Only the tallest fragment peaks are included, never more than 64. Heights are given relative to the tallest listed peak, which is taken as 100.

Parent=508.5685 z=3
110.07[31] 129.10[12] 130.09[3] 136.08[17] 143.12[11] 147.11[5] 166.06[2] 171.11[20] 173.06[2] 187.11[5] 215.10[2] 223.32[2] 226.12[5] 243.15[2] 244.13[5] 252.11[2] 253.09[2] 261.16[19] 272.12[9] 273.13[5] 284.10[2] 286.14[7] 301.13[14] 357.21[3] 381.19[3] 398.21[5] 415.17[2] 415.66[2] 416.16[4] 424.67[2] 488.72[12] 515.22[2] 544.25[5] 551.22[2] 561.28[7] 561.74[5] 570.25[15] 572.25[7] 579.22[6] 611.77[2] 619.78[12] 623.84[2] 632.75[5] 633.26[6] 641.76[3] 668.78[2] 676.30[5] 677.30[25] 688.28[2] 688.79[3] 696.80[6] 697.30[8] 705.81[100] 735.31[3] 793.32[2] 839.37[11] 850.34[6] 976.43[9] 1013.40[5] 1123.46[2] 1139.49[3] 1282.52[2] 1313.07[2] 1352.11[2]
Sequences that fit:
1. LGDVYHYDYHNK	99%
Modified residues: none
Monoisotopic mass: 1522.6841 Da
Order taken from the database: none
Peaks accounted for: y1 = 147.11 | y2 = 261.16 | y3 = 398.21 | y4 = 561.28 | y5 = 676.30 | y6 = 839.37 | y7 = 976.43 | y7^2 = 488.72 | y8 = 1139.49 | y8^2 = 570.25 | y9^2 = 619.78 | y10^2 = 677.30 | y11^2 = 705.81 | b2 = 171.11 | b3 = 286.14 | y1-18 = 129.10 | y1-17 = 130.09 | y2-18 = 243.15 | y2-17 = 244.13 | y3-17 = 381.19 | y4-17 = 544.25 | y8-17^2 = 561.74 | y10-17^2 = 668.78 | y11-18^2 = 696.80 | y11-17^2 = 697.30 | a2 = 143.12 | internal GD = 173.06 | internal DV-28 = 187.11 | internal DV = 215.10 | internal HN = 252.11 | internal GDV = 272.12 | internal YH-28 = 273.13 | internal YH = 301.13 | internal YHN = 415.17 | internal HYD = 416.16 | internal DVYH = 515.22 | internal YHYD = 579.22 | immonium H = 110.07 | immonium Y = 136.08

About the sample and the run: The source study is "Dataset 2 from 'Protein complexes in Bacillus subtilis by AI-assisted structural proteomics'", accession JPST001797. Organism: Bacillus subtilis subsp. subtilis str. 168. Sample conditions: strain: 168; material: cell debris (insoluble fraction); treatment: in-cell crosslinking with DSSO; fraction: SCX 14. The peptides come from proteins digested with trypsin. The peptides were measured on Q Exactive HF.